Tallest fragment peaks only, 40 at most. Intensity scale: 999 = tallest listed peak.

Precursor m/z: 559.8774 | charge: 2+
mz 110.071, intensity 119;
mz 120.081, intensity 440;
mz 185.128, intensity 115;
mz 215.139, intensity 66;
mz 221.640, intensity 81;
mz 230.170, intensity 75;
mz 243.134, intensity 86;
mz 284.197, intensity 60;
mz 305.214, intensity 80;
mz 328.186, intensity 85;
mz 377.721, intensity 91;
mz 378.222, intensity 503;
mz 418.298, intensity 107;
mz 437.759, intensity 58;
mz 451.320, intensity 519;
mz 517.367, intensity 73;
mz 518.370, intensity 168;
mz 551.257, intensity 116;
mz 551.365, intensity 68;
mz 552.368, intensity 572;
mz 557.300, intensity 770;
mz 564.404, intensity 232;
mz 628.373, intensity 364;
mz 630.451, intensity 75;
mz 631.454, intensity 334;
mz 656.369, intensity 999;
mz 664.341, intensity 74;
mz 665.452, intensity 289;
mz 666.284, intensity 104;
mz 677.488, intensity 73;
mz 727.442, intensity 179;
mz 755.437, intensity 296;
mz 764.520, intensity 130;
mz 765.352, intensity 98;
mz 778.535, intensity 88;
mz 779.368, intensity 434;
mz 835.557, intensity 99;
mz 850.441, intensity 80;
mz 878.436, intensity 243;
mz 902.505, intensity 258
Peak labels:
  451.320 y1
  564.404 y2
  764.520 y4
  185.128 b2
  835.557 y5
  305.214 cleaved tag
  677.488 y3
  551.365 prec-NH3++
  284.197 b3
Best candidate: LAVASLLK[TMTpro]
Certainty: 90%
Calculated mass: 1117.7395 Da; Mass error: +0.6 ppm; Bonds covered: 6 of 7; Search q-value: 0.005; Protein: Protein MON2 homolog (Mon2, D3ZCG3); Order not fixed by the main ion series: L1-A2

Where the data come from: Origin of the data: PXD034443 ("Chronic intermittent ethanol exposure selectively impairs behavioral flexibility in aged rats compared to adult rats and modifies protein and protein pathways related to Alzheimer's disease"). This sample is of Rattus norvegicus origin. Experimental condition: material: hippocampus; time: young adult (8 weeks old at start); tmt mix: ethanol gavage and water gavage rats; fraction: 14. The digestion used trypsin. For these measurements the instrument was Q Exactive HF.